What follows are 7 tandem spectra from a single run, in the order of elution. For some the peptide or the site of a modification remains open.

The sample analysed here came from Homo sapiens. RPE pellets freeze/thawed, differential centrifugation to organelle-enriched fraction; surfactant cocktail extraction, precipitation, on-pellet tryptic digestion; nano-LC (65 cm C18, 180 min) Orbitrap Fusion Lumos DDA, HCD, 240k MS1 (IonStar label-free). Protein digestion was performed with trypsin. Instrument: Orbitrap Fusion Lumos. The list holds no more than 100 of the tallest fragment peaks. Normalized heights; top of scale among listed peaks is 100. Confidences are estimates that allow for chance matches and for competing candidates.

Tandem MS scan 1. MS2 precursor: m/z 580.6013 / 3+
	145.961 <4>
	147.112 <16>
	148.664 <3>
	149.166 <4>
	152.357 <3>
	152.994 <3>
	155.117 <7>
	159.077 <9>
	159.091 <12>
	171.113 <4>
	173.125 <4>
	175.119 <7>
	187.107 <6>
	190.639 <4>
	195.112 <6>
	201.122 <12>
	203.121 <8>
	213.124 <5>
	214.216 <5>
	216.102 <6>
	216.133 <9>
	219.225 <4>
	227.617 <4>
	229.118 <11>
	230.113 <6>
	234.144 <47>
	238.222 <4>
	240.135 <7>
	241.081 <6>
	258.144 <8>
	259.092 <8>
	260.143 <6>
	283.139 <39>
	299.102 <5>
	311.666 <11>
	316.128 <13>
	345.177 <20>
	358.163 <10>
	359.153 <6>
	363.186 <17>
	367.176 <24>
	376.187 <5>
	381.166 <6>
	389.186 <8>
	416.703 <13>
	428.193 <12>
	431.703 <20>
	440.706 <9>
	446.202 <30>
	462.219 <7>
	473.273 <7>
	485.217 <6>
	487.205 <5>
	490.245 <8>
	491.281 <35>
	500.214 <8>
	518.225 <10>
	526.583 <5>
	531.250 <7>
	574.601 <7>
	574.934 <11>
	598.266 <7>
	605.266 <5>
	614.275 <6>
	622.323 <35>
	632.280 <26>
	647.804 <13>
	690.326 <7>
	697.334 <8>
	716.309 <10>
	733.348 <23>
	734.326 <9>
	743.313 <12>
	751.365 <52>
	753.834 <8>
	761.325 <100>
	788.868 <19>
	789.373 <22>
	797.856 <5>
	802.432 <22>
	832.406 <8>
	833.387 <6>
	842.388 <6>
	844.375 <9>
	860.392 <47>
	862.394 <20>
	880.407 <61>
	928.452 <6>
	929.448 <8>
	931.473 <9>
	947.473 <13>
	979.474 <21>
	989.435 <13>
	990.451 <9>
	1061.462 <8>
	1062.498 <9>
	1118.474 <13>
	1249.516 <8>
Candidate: YD(-18.01)GKWEVEEMKESK
How sure: 0.85
Formula: C77H114N18O26S
Measured neutral mass: 1738.782 Da
Peaks accounted for: {"147.112": "y1", "159.091": "immonium W", "201.122": "int. EV-CO", "216.133": "y2-H2O", "229.118": "int. EV", "234.144": "y2", "240.135": "int. KE-H2O", "241.081": "int. EE-H2O", "258.144": "int. KE", "259.092": "int. EE", "260.143": "int. MK", "283.139": "int. D(-18.01)GK", "311.666": "y5++", "316.128": "int. WE", "345.177": "y3-H2O", "358.163": "int. EVE", "363.186": "y3", "367.176": "y6-H2O++", "376.187": "y6++", "381.166": "b6++", "389.186": "int. EMK", "428.193": "b4-H2O", "431.703": "y7-H2O++", "440.706": "y7++", "446.202": "b4", "473.273": "y4-H2O", "487.205": "int. EVEE", "490.245": "y8++", "491.281": "y4", "518.225": "int. EEMK", "574.601": "prec-H2O+++", "574.934": "prec-H2O+++ 13C", "614.275": "b5-H2O", "622.323": "y5", "632.280": "b5", "647.804": "y10++", "733.348": "y6-H2O", "743.313": "b6-H2O", "751.365": "y6", "753.834": "b12++", "761.325": "b6", "788.868": "y13++", "789.373": "y13++ 13C", "842.388": "b7-H2O", "860.392": "b7", "862.394": "y7-H2O", "880.407": "y7", "979.474": "y8", "989.435": "b8", "1118.474": "b9", "1249.516": "b10"}

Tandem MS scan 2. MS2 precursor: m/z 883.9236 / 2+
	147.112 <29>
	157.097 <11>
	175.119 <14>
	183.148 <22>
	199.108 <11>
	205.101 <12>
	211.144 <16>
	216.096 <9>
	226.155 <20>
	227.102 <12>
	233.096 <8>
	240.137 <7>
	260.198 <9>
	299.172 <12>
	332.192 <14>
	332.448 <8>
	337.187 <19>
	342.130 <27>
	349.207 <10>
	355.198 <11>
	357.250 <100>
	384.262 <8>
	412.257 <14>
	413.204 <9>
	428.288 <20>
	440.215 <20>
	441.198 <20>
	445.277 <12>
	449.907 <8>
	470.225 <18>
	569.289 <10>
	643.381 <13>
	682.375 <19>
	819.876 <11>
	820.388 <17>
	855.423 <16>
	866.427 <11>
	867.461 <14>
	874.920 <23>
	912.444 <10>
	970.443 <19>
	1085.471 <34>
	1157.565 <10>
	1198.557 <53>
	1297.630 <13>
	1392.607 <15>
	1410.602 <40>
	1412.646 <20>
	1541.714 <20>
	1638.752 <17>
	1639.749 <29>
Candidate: KPEDVLDDD(-18.01)DAGSAPLK
How sure: 0.45
Next best: KPEDVLDDDD(-18.01)AGSAPLK - 0.45
Measured neutral mass: 1765.833 Da
Peaks accounted for (top candidate): {"147.112": "y1", "183.148": "int. PL-CO", "199.108": "int. PE-CO", "211.144": "int. PL", "216.096": "int. AGS", "226.155": "b2", "227.102": "int. PE", "260.198": "y2", "337.187": "b3-H2O", "342.130": "int. PED", "355.198": "b3", "357.250": "y3", "428.288": "y4", "441.198": "int. PEDV", "470.225": "b4", "569.289": "b5", "643.381": "y7", "682.375": "b6", "819.876": "y16++", "855.423": "y9", "874.920": "prec-H2O++", "912.444": "b8", "970.443": "y10", "1085.471": "y11", "1198.557": "y12", "1297.630": "y13", "1392.607": "b14-H2O", "1410.602": "b14", "1412.646": "y14", "1541.714": "y15", "1638.752": "y16", "1639.749": "y16 13C"}

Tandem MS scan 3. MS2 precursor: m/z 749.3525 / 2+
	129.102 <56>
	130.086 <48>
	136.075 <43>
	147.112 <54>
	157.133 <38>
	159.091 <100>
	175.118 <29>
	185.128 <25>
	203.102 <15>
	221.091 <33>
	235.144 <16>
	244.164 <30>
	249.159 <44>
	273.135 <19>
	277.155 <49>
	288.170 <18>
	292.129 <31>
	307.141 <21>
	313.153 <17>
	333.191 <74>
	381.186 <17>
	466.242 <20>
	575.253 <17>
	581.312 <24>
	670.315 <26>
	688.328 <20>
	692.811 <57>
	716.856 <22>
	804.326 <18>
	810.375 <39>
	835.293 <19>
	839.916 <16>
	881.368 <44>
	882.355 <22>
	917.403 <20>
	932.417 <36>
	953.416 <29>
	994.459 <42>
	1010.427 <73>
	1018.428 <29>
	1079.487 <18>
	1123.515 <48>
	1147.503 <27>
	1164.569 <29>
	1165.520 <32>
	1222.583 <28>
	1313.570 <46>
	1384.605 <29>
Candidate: IAD(-18.01)DKYNDTFWK
How sure: 0.45
Next best: IADD(-18.01)KYNDTFWK - 0.45
Measured neutral mass: 1496.690 Da
Peaks accounted for (top candidate): {"129.102": "y1-H2O", "130.086": "y1-NH3", "136.075": "immonium Y", "147.112": "y1", "157.133": "a2", "159.091": "immonium W", "185.128": "b2", "333.191": "y2", "581.312": "y4", "670.315": "b6-H2O", "688.328": "b6", "692.811": "y11++", "810.375": "y6", "917.403": "b8", "1018.428": "b9", "1147.503": "b10-H2O", "1165.520": "b10", "1313.570": "y10", "1384.605": "y11"}

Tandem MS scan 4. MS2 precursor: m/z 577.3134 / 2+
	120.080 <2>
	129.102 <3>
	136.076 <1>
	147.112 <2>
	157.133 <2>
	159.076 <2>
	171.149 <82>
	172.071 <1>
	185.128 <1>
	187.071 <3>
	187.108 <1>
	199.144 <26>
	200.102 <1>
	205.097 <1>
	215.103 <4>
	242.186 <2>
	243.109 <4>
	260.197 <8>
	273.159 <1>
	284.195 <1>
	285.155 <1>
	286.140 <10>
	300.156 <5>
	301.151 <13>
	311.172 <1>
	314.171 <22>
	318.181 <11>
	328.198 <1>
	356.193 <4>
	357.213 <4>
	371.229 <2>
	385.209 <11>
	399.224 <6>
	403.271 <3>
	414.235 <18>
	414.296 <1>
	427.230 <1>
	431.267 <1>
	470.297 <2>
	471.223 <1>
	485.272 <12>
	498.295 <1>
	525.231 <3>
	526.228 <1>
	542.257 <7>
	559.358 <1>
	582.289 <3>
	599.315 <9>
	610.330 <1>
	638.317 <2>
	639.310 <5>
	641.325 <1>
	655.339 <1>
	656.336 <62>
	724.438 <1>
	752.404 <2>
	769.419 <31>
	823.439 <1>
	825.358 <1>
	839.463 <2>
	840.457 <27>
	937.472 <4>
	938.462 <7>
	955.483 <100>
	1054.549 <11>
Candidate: VVDALGNAID(-18.01)GK
How sure: 0.90
Formula: C50H84N14O17
Measured neutral mass: 1152.612 Da
Peaks accounted for: {"129.102": "y1-H2O", "147.112": "y1", "157.133": "int. AL-CO", "159.076": "int. DA-CO", "171.149": "a2", "172.071": "int. GN", "185.128": "int. AL", "187.071": "int. DA", "187.108": "y2-NH3", "199.144": "b2", "215.103": "int. VD", "243.109": "int. GNA", "285.155": "int. LGN", "286.140": "int. VDA", "300.156": "int. DAL", "301.151": "y3", "314.171": "b3", "356.193": "int. ALGN", "357.213": "a4", "385.209": "b4", "399.224": "int. VDAL", "414.235": "y4", "470.297": "a5", "485.272": "y5", "498.295": "b5", "582.289": "y6-NH3", "599.315": "y6", "639.310": "y7-NH3", "656.336": "y7", "769.419": "y8", "840.457": "y9", "937.472": "y10-H2O", "938.462": "y10-NH3", "955.483": "y10", "1054.549": "y11"}

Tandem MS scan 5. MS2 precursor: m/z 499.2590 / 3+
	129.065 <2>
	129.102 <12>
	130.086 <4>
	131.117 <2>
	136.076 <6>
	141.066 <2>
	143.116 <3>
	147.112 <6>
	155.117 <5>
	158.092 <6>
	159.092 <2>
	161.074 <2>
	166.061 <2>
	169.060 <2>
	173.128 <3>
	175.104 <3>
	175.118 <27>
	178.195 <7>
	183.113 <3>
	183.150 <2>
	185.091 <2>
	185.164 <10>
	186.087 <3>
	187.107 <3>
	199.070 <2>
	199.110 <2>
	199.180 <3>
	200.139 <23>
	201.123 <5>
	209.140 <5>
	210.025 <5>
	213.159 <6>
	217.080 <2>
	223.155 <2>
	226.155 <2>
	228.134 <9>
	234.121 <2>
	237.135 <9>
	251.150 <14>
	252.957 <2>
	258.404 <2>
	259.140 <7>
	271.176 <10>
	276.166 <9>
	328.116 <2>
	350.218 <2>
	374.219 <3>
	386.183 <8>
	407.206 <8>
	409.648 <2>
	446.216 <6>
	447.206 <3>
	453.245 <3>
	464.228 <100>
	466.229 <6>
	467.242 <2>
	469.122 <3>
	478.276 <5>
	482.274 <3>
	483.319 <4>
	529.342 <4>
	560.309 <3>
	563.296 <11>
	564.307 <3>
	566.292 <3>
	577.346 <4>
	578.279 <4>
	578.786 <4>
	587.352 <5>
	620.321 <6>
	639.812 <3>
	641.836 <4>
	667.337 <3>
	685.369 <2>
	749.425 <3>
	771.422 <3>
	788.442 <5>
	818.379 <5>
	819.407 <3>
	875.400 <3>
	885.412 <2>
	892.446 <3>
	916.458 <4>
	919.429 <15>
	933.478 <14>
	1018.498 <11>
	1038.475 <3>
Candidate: NLLHVTD(-18.01)TGVGMTR
How sure: 0.60
Next best: NLLHVTDT(-18.01)GVGMTR - 0.25
Measured neutral mass: 1494.755 Da
Peaks accounted for (top candidate): {"158.092": "y1-NH3", "173.128": "int. VT-CO", "175.118": "y1", "183.113": "int. VT-H2O", "199.070": "int. TD(-18.01)", "200.139": "a2", "201.123": "int. VT", "209.140": "int. HV-CO", "223.155": "int. LH-CO", "228.134": "b2", "237.135": "int. HV", "251.150": "int. LH", "259.140": "y2-NH3", "276.166": "y2", "350.218": "int. LHV", "407.206": "y3", "446.216": "y4-H2O", "464.228": "y4", "467.242": "b9++", "478.276": "b4", "563.296": "y5", "577.346": "b5", "578.279": "y11++", "620.321": "y6", "818.379": "y8", "916.458": "b9-NH3", "919.429": "y9", "933.478": "b9", "1018.498": "y10"}

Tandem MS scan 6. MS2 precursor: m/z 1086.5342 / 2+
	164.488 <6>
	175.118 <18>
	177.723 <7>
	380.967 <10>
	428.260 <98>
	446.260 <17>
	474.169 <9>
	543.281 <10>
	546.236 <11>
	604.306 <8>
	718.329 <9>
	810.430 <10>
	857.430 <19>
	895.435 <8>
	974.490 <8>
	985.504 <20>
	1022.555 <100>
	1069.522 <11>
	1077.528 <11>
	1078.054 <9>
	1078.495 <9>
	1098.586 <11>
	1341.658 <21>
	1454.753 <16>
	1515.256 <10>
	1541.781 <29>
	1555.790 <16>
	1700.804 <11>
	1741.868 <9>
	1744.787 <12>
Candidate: KAC(+57.02)ADATLS(+27.99)QITNNIDPVGR
How sure: 0.85
Formula: C89H150N28O33S
Measured neutral mass: 2171.054 Da
Peaks accounted for: {"175.118": "y1", "428.260": "y4", "543.281": "y5", "546.236": "b5", "718.329": "b7", "985.504": "y9", "1077.528": "prec-H2O++", "1098.586": "y10", "1341.658": "y12", "1454.753": "y13", "1555.790": "y14", "1741.868": "y16", "1744.787": "b16"}

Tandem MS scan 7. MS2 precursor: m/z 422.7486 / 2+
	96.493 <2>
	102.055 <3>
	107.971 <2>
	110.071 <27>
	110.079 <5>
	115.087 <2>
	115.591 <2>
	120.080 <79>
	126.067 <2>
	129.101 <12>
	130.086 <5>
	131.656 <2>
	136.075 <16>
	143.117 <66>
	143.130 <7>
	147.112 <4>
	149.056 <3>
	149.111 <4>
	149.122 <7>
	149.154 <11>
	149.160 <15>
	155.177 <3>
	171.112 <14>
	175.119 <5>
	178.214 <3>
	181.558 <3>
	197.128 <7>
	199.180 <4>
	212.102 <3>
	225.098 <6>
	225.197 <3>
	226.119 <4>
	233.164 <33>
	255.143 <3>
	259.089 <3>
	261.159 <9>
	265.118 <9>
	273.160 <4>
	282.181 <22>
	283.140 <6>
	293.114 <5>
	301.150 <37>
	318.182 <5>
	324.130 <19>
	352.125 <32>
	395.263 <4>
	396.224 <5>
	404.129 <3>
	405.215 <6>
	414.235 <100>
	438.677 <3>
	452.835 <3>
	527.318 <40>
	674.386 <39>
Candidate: GLFIID(-18.01)GK
How sure: 0.85
Formula: C41H65N9O10
Measured neutral mass: 843.483 Da
Peaks accounted for: {"120.080": "immonium F", "129.101": "y1-H2O", "130.086": "y1-NH3", "143.117": "a2", "147.112": "y1", "171.112": "b2", "233.164": "int. LF-CO", "261.159": "int. LF", "283.140": "y3-H2O", "301.150": "y3", "318.182": "b3", "396.224": "y4-H2O", "414.235": "y4", "527.318": "y5", "674.386": "y6"}